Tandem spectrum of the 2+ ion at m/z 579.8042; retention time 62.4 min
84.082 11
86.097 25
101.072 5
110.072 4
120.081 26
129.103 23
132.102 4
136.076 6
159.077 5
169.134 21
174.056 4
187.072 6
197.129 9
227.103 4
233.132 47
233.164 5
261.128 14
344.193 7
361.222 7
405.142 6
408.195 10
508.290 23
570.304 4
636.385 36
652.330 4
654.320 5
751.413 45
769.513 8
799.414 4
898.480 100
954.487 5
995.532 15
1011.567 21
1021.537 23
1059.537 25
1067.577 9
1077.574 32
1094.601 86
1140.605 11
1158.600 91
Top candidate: M[+15.9949]LFDKFRSV
Match confidence: firm
Not ruled out: none in contention
Elemental formula: C53H83N13O14S
Theoretical neutral mass: 1157.5903 Da
Bonds covered: 7 of 8
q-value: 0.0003
Protein: GATOR1 complex protein NPRL3 (NPRL3, Q12980)
Observed mass: 1157.594 Da
Peaks accounted for: 361.222 is y3 +RSV, 508.290 is y4 +F, 636.385 is y5 +K, 751.413 is y6 +D, 898.480 is y7 +F, 1011.567 is y8 +L, 261.128 is b2 +M[+15.9949]L, 408.195 is b3 +F, 954.487 is b7, 344.193 is y3-NH3, 197.129 is b2-CH4SO, 233.132 is a2, 1158.600 is precursor, 84.082 is imm(K-NH3), 86.097 is imm(L/I), 120.081 is imm(F)

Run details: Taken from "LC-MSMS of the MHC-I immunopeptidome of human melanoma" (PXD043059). Source species: Homo sapiens. Recorded for this sample: extract: MHC class I immunoprecipitated peptides. These peptides were analyzed without prior protease digestion. The instrument used was orbitrap.